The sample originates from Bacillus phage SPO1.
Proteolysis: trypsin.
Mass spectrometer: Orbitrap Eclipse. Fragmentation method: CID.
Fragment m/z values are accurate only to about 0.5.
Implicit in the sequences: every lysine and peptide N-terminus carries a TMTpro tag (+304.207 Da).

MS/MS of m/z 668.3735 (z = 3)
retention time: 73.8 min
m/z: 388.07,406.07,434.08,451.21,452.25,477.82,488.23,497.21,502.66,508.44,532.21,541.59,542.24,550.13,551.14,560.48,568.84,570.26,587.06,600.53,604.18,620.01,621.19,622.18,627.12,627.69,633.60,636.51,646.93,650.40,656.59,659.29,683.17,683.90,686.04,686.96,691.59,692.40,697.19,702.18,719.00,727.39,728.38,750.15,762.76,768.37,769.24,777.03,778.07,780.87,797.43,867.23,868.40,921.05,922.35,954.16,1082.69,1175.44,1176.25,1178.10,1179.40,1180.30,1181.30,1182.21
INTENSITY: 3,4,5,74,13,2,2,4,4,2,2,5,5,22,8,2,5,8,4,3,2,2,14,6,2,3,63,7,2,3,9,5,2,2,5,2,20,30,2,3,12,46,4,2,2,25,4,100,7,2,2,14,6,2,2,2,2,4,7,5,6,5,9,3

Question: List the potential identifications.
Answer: TYQAVSGAGNEAVK
Confidence in the match: 99%
Alternative assignments: n/a

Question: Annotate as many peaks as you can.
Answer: b1+ 406.07; y1+ 451.21; y1+ M+1 452.25; b8++ 541.59; y2+ 550.13; b9++ 570.26; y3+ 621.19; y3+ M+1 622.18; b10++ 627.12; b11++ 691.59; b3+ 697.19; b12++ 727.39; b4+ 768.37; b4+ M+1 769.24; b13++ 777.03; b5+ 867.23; b5+ M+1 868.40

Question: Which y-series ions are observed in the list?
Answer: y1, y2 and y3.

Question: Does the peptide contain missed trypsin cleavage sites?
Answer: No site was missed.

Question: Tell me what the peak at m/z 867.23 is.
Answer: m/z 867.23 is b5+: the first 5 residues (TYQAV), charge 1+.

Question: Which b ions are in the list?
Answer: b1, b3, b4, b5, b8, b9, b10, b11, b12 and b13.